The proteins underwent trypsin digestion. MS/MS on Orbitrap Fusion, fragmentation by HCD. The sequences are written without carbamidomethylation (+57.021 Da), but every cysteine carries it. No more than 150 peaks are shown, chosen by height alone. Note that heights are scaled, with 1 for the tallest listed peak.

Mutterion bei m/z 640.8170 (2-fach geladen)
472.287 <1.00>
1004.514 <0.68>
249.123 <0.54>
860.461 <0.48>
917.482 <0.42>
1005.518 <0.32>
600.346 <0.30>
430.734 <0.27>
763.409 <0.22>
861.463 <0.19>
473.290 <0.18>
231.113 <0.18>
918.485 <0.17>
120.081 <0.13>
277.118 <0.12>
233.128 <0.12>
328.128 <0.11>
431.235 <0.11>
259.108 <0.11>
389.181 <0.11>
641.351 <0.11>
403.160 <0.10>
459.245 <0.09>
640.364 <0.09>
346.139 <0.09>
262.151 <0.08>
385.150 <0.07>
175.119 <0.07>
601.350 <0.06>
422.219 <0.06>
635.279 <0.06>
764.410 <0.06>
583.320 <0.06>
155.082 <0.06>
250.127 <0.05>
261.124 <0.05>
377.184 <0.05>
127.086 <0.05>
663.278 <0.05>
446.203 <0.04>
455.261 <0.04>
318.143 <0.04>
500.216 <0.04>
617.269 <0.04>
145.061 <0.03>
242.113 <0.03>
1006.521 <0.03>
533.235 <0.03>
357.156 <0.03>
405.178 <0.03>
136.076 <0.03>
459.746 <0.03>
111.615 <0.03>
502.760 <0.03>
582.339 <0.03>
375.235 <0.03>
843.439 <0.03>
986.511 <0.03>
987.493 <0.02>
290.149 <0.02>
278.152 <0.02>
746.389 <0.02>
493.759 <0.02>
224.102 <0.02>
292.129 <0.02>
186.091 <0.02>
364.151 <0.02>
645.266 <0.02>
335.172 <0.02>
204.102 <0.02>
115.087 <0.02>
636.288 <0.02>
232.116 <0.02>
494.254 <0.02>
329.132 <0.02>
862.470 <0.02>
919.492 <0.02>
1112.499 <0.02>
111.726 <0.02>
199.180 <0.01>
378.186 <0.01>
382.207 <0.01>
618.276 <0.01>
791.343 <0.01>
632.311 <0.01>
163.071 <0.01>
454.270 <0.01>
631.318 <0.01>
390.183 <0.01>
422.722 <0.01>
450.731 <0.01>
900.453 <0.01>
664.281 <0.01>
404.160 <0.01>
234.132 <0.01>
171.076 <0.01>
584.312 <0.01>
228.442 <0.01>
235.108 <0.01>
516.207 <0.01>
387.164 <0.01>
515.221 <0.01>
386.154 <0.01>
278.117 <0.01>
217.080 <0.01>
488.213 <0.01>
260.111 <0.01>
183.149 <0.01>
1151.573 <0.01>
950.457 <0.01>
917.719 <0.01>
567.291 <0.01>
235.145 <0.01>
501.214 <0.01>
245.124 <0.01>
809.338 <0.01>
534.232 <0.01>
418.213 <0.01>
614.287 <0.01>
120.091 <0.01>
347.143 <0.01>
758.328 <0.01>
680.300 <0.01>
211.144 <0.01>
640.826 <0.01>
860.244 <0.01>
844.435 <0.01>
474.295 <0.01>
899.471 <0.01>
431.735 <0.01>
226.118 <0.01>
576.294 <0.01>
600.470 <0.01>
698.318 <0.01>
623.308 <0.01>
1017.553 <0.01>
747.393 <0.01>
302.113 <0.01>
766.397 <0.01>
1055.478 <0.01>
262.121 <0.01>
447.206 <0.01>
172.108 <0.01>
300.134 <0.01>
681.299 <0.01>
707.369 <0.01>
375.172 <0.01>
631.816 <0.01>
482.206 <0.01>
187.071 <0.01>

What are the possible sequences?
EFSGPYQPLSR
How sure: 0.99

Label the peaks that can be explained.
120.081 [immonium F]; 127.086 [int. GP-CO]; 136.076 [immonium Y]; 145.061 [int. SG]; 155.082 [int. GP]; 175.119 [y1]; 183.149 [int. PL-CO]; 211.144 [int. PL]; 224.102 [int. SGP-H2O]; 226.118 [int. QP]; 233.128 [int. PY-CO]; 234.132 [int. PY-CO iso1]; 235.108 [int. FS]; 242.113 [int. SGP]; 245.124 [y2-NH3]; 249.123 [a2]; 250.127 [a2 iso1]; 259.108 [b2-H2O]; 260.111 [b2-H2O iso1]; 261.124 [int. PY]; 262.151 [y2]; 277.118 [b2]; 292.129 [int. YQ]; 318.143 [int. GPY]; 346.139 [b3-H2O]; 347.143 [b3-H2O iso1]; 364.151 [b3]; 375.235 [y3]; 382.207 [y6++]; 389.181 [int. PYQ]; 390.183 [int. PYQ iso1]; 403.160 [b4-H2O]; 405.178 [int. SGPY]; 422.219 [y7-NH3++]; 422.722 [y7-NH3++ iso1]; 430.734 [y7++]; 431.235 [y7++ iso1]; 431.735 [y7++ iso2]; 446.203 [int. GPYQ]; 447.206 [int. GPYQ iso1]; 450.731 [y8-NH3++]; 455.261 [y4-NH3]; 459.245 [y8++]; 459.746 [y8++ iso1]; 472.287 [y4]; 473.290 [y4 iso1]; 474.295 [y4 iso2]; 493.759 [y9-H2O++]; 500.216 [b5-H2O]; 502.760 [y9++]; 567.291 [y10-H2O++]; 576.294 [y10++]; 582.339 [y5-H2O]; 583.320 [y5-NH3]; 600.346 [y5]; 601.350 [y5 iso1]; 663.278 [b6-H2O]; 664.281 [b6-H2O iso1]; 746.389 [y6-NH3]; 747.393 [y6-NH3 iso1]; 763.409 [y6]; 764.410 [y6 iso1]; 809.338 [b7]; 843.439 [y7-NH3]; 844.435 [y7-NH3 iso1]; 860.461 [y7]; 861.463 [y7 iso1]; 862.470 [y7 iso2]; 899.471 [y8-H2O]; 900.453 [y8-NH3]; 917.482 [y8]; 918.485 [y8 iso1]; 919.492 [y8 iso2]; 986.511 [y9-H2O]; 987.493 [y9-NH3]; 1004.514 [y9]; 1005.518 [y9 iso1]; 1006.521 [y9 iso2]; 1151.573 [y10]

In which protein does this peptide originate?
Transient receptor potential cation channel subfamily V member 2 (Trpv2, Q9WUD2), residues 318 to 328.